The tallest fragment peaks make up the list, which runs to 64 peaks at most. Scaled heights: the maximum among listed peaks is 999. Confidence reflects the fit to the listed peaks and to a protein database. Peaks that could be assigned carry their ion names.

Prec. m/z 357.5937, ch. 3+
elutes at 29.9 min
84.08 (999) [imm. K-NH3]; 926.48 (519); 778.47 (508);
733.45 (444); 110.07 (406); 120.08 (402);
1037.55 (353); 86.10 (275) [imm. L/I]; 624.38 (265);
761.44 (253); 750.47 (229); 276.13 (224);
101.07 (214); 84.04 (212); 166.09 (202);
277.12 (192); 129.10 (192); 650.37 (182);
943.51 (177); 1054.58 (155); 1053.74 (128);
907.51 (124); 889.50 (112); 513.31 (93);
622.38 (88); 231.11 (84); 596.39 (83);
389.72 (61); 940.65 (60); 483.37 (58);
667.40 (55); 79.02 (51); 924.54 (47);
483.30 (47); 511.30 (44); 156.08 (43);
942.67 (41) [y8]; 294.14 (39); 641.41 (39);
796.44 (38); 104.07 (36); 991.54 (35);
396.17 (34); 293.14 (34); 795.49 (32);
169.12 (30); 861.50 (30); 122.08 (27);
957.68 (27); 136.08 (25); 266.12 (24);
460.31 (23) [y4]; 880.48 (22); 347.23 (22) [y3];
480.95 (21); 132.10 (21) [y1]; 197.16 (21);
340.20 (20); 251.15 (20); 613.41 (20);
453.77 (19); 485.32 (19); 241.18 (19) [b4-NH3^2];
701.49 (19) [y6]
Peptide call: KIKKLIKSL
Confidence in the match: 85%
Also possible: anything else (confidence 15%)
Modifications: none
Calculated monoisotopic mass: 1069.7587 Da
Precursor mass error: +0.5 ppm
Bonds covered: 5 of 8
Protein match: Eukaryotic peptide chain release factor subunit 1 (ETF1, P62495)
Residues: 16-24
Taxon: Homo sapiens
Observed mass: 1069.759 Da

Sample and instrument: Organisms in this study: Homo sapiens and Human immunodeficiency virus 1. Experimental condition: strain: CD4.221-C*12:02; material: B lymphoblastoid cells; treatment: HIV-1 NL4-3 PolV472A infection; genotype: virus Pol V472A mutant; time: 3 days post infection; extract: HLA class I peptides (W6/32 immunoprecipitation); fraction: odd fraction pool. The workflow contained no protease digestion step. Analysis was carried out on Q Exactive HF.